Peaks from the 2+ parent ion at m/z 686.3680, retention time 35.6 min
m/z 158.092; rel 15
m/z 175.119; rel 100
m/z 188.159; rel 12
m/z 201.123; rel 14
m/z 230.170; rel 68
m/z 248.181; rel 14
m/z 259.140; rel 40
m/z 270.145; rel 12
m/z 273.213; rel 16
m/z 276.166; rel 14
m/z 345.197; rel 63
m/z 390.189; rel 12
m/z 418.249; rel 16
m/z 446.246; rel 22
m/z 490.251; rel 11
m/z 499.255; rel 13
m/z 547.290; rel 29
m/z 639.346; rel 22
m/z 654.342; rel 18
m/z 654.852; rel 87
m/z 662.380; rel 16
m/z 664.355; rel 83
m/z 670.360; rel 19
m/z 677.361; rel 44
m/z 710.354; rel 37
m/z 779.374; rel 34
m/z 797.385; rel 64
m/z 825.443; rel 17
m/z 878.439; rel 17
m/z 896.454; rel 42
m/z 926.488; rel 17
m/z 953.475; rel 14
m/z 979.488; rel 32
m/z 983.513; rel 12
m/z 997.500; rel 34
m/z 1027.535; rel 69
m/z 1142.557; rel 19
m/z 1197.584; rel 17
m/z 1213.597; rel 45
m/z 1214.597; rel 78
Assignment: (+229.16)-DTTYSVTVTR
Conf.: confident
Also possible: none found
Elemental formula: C56[13C]4H99N14[15N]O21
Theoretical neutral mass: 1370.7244 Da
Mass error: -2.2 ppm
Matched intensity: 62%
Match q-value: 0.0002
Protein match: Nuclear envelope integral membrane protein 1 (Nemp1, Q6ZQE4)
Neutral mass: 1370.721 Da
Order not fixed by the main ion series: none
Marked peaks:
158.092 y1-NH3
175.119 y1
201.123 internal VT
230.170 intact tag
259.140 y2-NH3
276.166 y2
345.197 b1
418.249 a2
446.246 b2
547.290 b3
662.380 y6
677.361 parent-H2O++
710.354 b4
779.374 b5-H2O
797.385 b5
825.443 y7
878.439 b6-H2O
896.454 b6
926.488 y8
979.488 b7-H2O
997.500 b7
1027.535 y9

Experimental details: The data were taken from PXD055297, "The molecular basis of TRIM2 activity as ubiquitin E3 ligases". The study covers Homo sapiens and Mus musculus. Sample details: method: TMT isobaric labelling, high pH reversed-phase fractionation, nanoLC-MS/MS DDA; fraction: fraction 7. Enzyme: trypsin. Fragmentation type: HCD.